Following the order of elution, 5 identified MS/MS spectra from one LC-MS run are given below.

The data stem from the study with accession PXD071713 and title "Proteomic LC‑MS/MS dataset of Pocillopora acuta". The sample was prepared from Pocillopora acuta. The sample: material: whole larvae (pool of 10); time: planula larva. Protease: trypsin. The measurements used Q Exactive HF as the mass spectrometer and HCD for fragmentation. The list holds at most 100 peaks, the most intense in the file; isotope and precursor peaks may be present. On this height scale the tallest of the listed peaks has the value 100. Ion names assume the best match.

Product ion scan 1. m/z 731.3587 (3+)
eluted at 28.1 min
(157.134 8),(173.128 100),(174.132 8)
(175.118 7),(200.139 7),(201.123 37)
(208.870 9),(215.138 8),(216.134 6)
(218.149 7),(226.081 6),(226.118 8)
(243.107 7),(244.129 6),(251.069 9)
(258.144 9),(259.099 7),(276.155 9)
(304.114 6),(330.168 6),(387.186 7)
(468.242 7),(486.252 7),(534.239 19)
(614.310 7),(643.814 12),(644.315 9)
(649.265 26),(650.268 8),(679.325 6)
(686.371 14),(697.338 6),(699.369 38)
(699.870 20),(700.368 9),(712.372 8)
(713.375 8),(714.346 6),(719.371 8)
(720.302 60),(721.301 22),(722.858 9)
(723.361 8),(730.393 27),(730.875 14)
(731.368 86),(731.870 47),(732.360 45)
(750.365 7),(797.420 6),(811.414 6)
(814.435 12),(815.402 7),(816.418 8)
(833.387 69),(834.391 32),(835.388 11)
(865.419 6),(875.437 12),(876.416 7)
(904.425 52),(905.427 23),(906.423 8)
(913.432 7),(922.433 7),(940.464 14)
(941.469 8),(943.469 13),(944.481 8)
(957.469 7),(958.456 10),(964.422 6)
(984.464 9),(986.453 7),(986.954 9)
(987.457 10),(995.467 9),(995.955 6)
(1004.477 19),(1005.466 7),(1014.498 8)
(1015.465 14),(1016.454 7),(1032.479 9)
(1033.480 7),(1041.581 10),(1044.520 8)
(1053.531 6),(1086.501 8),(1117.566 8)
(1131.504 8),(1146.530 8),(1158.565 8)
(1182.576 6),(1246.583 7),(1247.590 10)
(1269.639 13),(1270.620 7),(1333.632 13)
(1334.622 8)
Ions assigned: 173.128 a2+, 174.132 a2+ isotope, 201.123 b2+, 216.134 internal DK-CO, 243.107 internal NQ, 244.129 internal DK, 258.144 y2-H2O+, 276.155 y2+, 330.168 b3+, 387.186 y3-H2O+, 486.252 internal LEDK, 534.239 y4+, 643.814 b11++, 644.315 b11++ isotope, 649.265 y5+, 650.268 y5+ isotope, 679.325 b12++, 686.371 b6+, 720.302 y6+, 721.301 y6+ isotope, 814.435 b7+, 833.387 y7+, 834.391 y7+ isotope, 835.388 y7+ 2nd isotope, 904.425 y8+, 905.427 y8+ isotope, 906.423 y8+ 2nd isotope, 922.433 y16-NH3++, 943.469 b8+, 944.481 b8+ isotope, 986.453 y17-H2O++, 986.954 y17-NH3++, 987.457 y17-NH3++ isotope, 995.467 y17++, 1015.465 y9-NH3+, 1032.479 y9+, 1033.480 y9+ isotope, 1044.520 b9+, 1146.530 y10+, 1158.565 b10+, 1247.590 y11+
Call: SLEDKLQETNQALADEEEK at M+2 0.99

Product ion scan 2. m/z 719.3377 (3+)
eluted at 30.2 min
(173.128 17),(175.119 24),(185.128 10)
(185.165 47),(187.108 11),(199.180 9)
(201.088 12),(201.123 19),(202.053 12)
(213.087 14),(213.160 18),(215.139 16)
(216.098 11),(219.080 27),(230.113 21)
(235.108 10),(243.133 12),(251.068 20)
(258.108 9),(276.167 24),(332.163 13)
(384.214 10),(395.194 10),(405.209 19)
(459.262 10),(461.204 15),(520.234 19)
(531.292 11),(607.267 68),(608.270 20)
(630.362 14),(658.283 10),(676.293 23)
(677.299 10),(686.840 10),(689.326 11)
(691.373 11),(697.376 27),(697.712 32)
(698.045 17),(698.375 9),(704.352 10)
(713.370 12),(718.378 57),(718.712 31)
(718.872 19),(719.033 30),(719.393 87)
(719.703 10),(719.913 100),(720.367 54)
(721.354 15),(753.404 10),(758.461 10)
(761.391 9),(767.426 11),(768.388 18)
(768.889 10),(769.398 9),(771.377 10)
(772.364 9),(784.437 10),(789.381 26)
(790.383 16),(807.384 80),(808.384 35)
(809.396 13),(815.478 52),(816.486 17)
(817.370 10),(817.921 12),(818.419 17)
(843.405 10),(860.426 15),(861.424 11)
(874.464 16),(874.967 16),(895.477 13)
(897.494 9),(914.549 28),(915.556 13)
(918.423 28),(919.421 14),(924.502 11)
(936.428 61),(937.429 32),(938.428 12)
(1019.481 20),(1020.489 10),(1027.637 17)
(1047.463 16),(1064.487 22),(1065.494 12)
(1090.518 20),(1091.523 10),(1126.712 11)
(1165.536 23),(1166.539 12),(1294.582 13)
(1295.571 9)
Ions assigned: 173.128 internal SL-CO, 175.119 y1+, 185.128 internal LA, 201.088 internal AE, 201.123 internal SL, 215.139 internal LE-CO, 216.098 internal SQ, 219.080 b2+, 230.113 internal TQ, 243.133 internal LE, 258.108 internal QE, 276.167 y2+, 332.163 b3+, 395.194 y7-H2O++, 405.209 y3+, 461.204 b4+, 520.234 y4+, 607.267 y5+, 608.270 y5+ isotope, 658.283 b6-H2O+, 676.293 b6+, 677.299 b6+ isotope, 761.391 a7+, 771.377 b7-H2O+, 789.381 b7+, 790.383 b7+ isotope, 807.384 y7+, 808.384 y7+ isotope, 860.426 b8+, 861.424 b8+ isotope, 918.423 y8-H2O+, 919.421 y8-H2O+ isotope, 936.428 y8+, 937.429 y8+ isotope, 938.428 y8+ 2nd isotope, 1047.463 y9-NH3+, 1064.487 y9+, 1065.494 y9+ isotope, 1090.518 b10+, 1091.523 b10+ isotope, 1165.536 y10+, 1166.539 y10+ isotope, 1294.582 y11+
Call: AM(ox)LESQLAETQESLSDETR at M+2 0.99

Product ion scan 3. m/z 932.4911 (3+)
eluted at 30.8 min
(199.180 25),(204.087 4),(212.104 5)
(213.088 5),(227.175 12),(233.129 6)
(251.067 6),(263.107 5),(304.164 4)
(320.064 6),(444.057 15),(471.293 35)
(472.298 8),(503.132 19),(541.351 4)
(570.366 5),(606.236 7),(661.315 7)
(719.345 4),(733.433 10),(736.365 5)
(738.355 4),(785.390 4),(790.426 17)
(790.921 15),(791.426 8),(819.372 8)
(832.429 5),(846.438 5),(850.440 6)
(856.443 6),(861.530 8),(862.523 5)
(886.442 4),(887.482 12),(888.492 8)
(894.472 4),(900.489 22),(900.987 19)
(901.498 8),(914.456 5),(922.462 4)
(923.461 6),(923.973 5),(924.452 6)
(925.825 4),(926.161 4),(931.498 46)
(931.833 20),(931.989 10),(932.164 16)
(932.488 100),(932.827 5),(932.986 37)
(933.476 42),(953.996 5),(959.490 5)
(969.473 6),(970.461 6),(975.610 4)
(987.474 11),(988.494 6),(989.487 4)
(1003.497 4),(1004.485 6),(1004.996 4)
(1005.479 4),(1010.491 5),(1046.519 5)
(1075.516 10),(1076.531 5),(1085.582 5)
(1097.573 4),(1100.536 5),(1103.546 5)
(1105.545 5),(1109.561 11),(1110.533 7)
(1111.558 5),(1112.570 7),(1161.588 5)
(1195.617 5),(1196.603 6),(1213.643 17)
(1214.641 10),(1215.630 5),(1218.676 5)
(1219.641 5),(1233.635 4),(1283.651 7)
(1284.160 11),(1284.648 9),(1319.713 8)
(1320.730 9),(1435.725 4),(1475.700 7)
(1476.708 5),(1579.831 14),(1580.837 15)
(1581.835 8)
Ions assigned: 199.180 a2+, 227.175 b2+, 471.293 y4+, 472.298 y4+ isotope, 570.366 y5+, 733.433 y6+, 790.426 y13++, 790.921 y13++ isotope, 791.426 y13++ 2nd isotope, 861.530 y7+, 887.482 b9+, 888.492 b9+ isotope, 931.498 prec+++, 931.833 prec+++ isotope, 932.164 prec+++ 2nd isotope, 1085.582 b11+, 1103.546 b20-NH3++, 1161.588 b21++, 1195.617 b12-H2O+, 1196.603 b12-NH3+, 1213.643 b12+, 1214.641 b12+ isotope, 1218.676 y10+, 1283.651 y23++, 1284.160 y23++ isotope, 1319.713 y11+, 1579.831 y13+, 1580.837 y13+ isotope, 1581.835 y13+ 2nd isotope
Call: IITTGDKGTPTQPYTEDIKYVPNLK at M+3 0.85

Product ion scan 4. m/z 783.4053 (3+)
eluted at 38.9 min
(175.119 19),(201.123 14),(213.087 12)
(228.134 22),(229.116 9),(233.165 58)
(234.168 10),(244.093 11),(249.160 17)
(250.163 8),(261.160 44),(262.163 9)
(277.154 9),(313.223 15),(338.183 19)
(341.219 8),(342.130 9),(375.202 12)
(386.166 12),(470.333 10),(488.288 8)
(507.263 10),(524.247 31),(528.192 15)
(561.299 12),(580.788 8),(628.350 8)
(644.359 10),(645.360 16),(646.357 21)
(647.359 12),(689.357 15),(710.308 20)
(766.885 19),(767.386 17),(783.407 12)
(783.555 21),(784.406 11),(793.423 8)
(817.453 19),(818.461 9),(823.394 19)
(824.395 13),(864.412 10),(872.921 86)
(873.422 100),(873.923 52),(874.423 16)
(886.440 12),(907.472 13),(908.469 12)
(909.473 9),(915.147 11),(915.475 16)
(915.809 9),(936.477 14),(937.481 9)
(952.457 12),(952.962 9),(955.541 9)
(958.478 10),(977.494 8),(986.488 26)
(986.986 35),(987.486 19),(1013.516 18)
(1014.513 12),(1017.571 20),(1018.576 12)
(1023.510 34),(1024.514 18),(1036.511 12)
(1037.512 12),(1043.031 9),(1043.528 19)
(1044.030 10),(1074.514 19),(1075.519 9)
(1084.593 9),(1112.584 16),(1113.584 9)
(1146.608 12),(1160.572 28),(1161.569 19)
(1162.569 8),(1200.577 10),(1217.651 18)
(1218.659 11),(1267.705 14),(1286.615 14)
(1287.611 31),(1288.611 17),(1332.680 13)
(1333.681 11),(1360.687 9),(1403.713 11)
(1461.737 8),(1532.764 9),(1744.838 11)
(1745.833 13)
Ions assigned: 175.119 y1+, 228.134 internal IGG, 233.165 a2+, 234.168 a2+ isotope, 261.160 b2+, 262.163 b2+ isotope, 341.219 internal IGGL, 342.130 internal PDE, 375.202 internal FIGG, 488.288 b5+, 528.192 internal PDEAD, 561.299 y5+, 689.357 y6+, 766.885 y14++, 767.386 y14++ isotope, 817.453 y7+, 818.461 y7+ isotope, 864.412 y16-NH3++, 872.921 y16++, 873.422 y16++ isotope, 873.923 y16++ 2nd isotope, 874.423 y16++ 3rd isotope, 936.477 b18++, 977.494 y19-H2O++, 986.488 y19++, 986.986 y19++ isotope, 987.486 y19++ 2nd isotope, 1013.516 b10+, 1014.513 b10+ isotope, 1017.571 y9+, 1018.576 y9+ isotope, 1043.031 y20++, 1043.528 y20++ isotope, 1044.030 y20++ 2nd isotope, 1146.608 y10+, 1217.651 y11+, 1218.659 y11+ isotope, 1332.680 y12+, 1333.681 y12+ isotope, 1403.713 y13+, 1532.764 y14+, 1744.838 y16+, 1745.833 y16+ isotope
Call: IFIGGLPDEADAESIKQSLADR at M+3 0.99

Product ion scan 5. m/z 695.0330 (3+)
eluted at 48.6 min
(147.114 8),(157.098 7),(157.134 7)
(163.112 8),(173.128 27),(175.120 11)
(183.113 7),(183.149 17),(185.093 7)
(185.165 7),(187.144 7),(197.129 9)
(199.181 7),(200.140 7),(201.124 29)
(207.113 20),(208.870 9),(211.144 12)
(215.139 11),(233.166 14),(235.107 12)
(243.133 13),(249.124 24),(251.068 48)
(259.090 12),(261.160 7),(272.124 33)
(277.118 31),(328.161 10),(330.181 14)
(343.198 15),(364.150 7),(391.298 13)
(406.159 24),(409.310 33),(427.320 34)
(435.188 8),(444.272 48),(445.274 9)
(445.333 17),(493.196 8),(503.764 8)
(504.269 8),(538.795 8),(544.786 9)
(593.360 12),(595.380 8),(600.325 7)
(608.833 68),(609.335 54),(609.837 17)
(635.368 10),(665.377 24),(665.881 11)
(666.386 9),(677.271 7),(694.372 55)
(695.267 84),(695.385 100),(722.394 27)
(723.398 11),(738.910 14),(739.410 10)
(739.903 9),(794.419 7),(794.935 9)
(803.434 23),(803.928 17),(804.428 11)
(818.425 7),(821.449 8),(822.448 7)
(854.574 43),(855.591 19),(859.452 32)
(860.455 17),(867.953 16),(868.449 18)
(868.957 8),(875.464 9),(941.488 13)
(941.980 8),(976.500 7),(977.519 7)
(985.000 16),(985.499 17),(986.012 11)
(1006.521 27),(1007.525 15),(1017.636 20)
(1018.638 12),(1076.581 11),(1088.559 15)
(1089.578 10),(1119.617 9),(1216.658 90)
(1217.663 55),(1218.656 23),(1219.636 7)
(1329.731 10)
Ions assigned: 147.114 y1+, 173.128 a2+, 183.113 b2-H2O+, 201.124 b2+, 330.181 b3-H2O+, 364.150 internal SFE, 406.159 internal FEE, 493.196 internal SFEE, 503.764 y8++, 504.269 y8++ isotope, 600.325 y10-NH3++, 608.833 y10++, 609.335 y10++ isotope, 609.837 y10++ 2nd isotope, 635.368 y5+, 665.377 y11++, 665.881 y11++ isotope, 666.386 y11++ 2nd isotope, 722.394 y6+, 723.398 y6+ isotope, 738.910 y12++, 739.410 y12++ isotope, 794.419 y13-H2O++, 803.434 y13++, 803.928 y13++ isotope, 804.428 y13++ 2nd isotope, 859.452 y7+, 860.455 y7+ isotope, 867.953 y14++, 868.449 y14++ isotope, 868.957 y14++ 2nd isotope, 941.488 y15++, 976.500 y16-NH3++, 985.000 y16++, 985.499 y16++ isotope, 1006.521 y8+, 1007.525 y8+ isotope, 1076.581 b9+, 1119.617 y9+, 1216.658 y10+, 1217.663 y10+ isotope, 1218.656 y10+ 2nd isotope, 1329.731 y11+
Call: ISFEEFLPIFHSFGQRK at M+1 0.99